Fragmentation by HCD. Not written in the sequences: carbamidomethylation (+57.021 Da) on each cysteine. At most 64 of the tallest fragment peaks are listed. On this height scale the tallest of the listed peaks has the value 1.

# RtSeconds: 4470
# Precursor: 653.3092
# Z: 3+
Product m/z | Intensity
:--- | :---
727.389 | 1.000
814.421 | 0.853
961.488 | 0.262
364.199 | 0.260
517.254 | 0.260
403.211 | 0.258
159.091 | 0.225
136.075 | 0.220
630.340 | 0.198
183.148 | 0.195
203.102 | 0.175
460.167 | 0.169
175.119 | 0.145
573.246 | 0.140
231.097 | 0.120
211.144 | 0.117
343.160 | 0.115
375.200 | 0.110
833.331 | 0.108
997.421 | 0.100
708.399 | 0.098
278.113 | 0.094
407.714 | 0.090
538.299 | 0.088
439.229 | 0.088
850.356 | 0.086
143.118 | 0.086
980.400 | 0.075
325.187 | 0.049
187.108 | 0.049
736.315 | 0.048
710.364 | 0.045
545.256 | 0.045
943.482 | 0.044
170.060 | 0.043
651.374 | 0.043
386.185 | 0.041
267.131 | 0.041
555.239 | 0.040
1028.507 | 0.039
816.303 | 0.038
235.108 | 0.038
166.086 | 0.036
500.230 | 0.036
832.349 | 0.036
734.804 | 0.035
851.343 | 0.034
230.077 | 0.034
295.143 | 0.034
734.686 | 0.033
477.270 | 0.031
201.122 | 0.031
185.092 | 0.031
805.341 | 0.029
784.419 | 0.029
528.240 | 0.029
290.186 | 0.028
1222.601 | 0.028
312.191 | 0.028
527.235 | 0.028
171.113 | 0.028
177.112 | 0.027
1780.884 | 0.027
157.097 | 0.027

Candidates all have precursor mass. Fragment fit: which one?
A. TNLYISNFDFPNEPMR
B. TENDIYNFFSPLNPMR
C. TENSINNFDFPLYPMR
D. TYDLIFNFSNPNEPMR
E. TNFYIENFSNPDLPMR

Chosen: B (TENDIYNFFSPLNPMR). The b and y ions that match come to 2 for A, 16 for B, 4 for C, 2 for D and 2 for E.

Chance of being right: 99%
Annotation:
175.119 → y1
403.211 → y3
517.254 → y4
630.340 → y5
727.389 → y6
364.199 → y6(2+)
814.421 → y7
407.714 → y7(2+)
961.488 → y8
1222.601 → y10
231.097 → b2
460.167 → b4
573.246 → b5
736.315 → b6
850.356 → b7
997.421 → b8
386.185 → y3-17
500.230 → y4-17
710.364 → y6-17
943.482 → y8-18
555.239 → b5-18
832.349 → b7-18
833.331 → b7-17
980.400 → b8-17
203.102 → a2
545.256 → a5
157.097 → SP-28 internal
183.148 → PL-28 internal
185.092 → SP internal
211.144 → PL internal
230.077 → ND internal
235.108 → FS internal
278.113 → YN internal
295.143 → FF internal
325.187 → PLN internal
343.160 → NDI internal
136.075 → immonium Y